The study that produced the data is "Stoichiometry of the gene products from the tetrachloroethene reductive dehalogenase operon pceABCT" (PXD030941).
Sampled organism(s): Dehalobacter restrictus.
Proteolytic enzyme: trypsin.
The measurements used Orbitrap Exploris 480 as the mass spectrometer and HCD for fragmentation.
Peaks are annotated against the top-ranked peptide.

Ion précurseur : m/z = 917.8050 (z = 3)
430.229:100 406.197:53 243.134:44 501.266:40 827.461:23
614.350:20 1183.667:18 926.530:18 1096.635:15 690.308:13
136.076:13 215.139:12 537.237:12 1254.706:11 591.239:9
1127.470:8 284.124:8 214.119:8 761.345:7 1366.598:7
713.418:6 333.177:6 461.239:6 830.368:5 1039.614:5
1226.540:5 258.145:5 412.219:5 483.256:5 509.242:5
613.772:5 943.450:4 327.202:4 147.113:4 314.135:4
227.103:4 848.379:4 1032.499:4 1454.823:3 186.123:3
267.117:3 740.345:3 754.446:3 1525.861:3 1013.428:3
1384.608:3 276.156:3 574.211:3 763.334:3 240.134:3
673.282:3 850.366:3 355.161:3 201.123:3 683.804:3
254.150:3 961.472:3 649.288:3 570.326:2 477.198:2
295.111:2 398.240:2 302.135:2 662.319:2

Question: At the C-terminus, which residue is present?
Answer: It is lysine (K).

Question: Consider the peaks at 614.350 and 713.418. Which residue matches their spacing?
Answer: A residue mass of 99.068, that of valine (V), matches the observed gap of 99.068.

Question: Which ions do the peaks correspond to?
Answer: 147.113 y1, 276.156 y2, 333.177 y3, 430.229 y4, 501.266 y5, 614.350 y6, 713.418 y7, 827.461 y8, 926.530 y9, 1039.614 y10, 1096.635 y11, 1183.667 y12, 1254.706 y13, 1454.823 y15, 1525.861 y16, 243.134 b2, 406.197 b3, 537.237 b4, 763.334 b6, 850.366 b7, 1013.428 b8, 1127.470 b9, 1226.540 b10, 1384.608 b12, 258.145 y2-H2O, 412.219 y4-H2O, 483.256 y5-H2O, 1366.598 b12-H2O, 215.139 a2, 509.242 a4, 186.123 int NV-CO, 201.123 int SL, 214.119 int NV, 227.103 int PE, 267.117 int YM-CO, 284.124 int PGE, 295.111 int YM, 314.135 int PES, 327.202 int LVN, 355.161 int APGE, 398.240 int NVLA, 477.198 int PESY, 591.239 int PESYN, 690.308 int PESYNV, 136.076 immonium Y

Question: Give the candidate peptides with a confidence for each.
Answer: IEYMPESYNVASLASGLVNVLAPGEK (prob. 0.99)

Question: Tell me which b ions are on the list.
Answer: b2, b3, b4, b6, b7, b8, b9, b10 and b12.

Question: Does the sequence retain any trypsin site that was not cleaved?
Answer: None present.

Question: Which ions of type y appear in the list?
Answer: y1, y2, y3, y4, y5, y6, y7, y8, y9, y10, y11, y12, y13, y15 and y16.